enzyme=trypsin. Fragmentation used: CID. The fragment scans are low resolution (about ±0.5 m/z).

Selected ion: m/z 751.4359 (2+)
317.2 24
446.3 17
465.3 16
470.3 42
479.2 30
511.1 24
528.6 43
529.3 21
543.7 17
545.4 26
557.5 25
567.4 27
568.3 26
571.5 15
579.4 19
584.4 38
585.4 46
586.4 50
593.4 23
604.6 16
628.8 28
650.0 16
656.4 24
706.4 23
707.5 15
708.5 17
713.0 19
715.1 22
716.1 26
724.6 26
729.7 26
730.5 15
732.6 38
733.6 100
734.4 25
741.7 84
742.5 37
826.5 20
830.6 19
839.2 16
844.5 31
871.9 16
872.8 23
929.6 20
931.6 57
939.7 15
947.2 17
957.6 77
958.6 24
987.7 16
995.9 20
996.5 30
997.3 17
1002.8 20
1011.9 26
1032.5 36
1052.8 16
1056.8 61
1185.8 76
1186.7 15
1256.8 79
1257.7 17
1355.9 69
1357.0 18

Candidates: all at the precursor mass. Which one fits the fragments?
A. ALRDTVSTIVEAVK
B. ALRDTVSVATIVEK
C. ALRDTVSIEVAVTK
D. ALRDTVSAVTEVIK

A (ALRDTVSTIVEAVK). Totals of matched b and y ions: 16 for A, 4 for B, 4 for C and 4 for D.

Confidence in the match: 0.99
Annotation: 317.2 -> y3+ | 446.3 -> y4+ | 545.4 -> y5+ | 557.5 -> b5+ | 593.4 -> b11++ | 656.4 -> b6+ | 716.1 -> y13++ | 826.5 -> b8-H2O+ | 844.5 -> b8+ | 929.6 -> a9+ | 939.7 -> b9-H2O+ | 957.6 -> b9+ | 958.6 -> b9+ 13C | 1056.8 -> b10+ | 1185.8 -> b11+ | 1186.7 -> b11+ 13C | 1256.8 -> b12+ | 1257.7 -> b12+ 13C | 1355.9 -> b13+ | 1357.0 -> b13+ 13C